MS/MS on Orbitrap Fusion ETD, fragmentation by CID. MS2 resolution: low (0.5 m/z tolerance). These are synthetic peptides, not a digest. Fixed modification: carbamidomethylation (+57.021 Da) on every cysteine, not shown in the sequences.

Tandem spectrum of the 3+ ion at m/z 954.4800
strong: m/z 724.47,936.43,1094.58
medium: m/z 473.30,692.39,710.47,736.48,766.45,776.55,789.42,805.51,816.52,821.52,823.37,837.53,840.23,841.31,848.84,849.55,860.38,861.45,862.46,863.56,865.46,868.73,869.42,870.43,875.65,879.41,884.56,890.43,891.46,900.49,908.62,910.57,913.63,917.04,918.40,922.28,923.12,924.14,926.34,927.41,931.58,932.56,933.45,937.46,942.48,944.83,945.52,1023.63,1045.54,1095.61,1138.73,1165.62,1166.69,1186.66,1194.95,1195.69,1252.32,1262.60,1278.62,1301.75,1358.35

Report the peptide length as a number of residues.
The peptide has 24 residues.

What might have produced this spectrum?
GKICM[+15.9949]IVNISQCYLAYDETLNVLK [very strong]

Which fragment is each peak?
473.30 y4, 816.52 y7, 931.58 y8, 1094.58 y9, 1165.62 y10, 1278.62 y11, 865.46 y14^2+, 1045.54 b9, 848.84 b14^2+, 884.56 b15^2+, 1023.63 b17^2+, 1138.73 b19^2+, 1252.32 b21^2+, 1301.75 b22^2+, 1358.35 b23^2+, 1095.61 y9 M+1, 1166.69 y10 M+1

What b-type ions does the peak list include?
b9, b14, b15, b17, b19, b21, b22 and b23.

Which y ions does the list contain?
y4, y7, y8, y9, y10, y11 and y14.